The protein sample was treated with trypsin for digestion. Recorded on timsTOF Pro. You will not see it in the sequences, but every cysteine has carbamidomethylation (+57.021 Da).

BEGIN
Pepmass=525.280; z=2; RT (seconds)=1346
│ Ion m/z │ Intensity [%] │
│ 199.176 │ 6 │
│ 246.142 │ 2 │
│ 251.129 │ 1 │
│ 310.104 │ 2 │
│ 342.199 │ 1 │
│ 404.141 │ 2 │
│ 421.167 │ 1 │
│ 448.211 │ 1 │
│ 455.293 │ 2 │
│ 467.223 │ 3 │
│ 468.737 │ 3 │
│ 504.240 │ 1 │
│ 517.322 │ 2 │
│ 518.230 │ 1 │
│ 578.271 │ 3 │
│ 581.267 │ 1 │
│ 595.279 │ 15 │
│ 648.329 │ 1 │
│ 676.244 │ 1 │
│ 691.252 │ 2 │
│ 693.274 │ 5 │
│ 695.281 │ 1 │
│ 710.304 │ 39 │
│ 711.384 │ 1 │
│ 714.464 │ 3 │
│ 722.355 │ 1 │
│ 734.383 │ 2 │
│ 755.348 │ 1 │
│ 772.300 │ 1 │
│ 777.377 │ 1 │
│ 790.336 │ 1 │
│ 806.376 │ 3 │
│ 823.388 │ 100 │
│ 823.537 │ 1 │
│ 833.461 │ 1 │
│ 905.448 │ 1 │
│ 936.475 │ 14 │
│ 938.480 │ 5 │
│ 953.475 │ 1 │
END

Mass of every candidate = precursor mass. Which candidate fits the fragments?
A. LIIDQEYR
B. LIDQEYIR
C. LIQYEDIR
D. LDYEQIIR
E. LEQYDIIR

Chosen: A (LIIDQEYR). The b and y ions that match come to 7 for A, 4 for B, 3 for C, 2 for D and 2 for E.

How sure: near certain, 99%
Fragment matches:
- y6, 823.39
- y5, 710.30
- y4, 595.28
- y7, 936.48
- a2, 199.18
- y5-NH3, 693.27
- y7²⁺, 468.74
- y6-NH3, 806.38
- y3, 467.22
- b4, 455.29
- IID internal, 342.20
- QEY internal, 421.17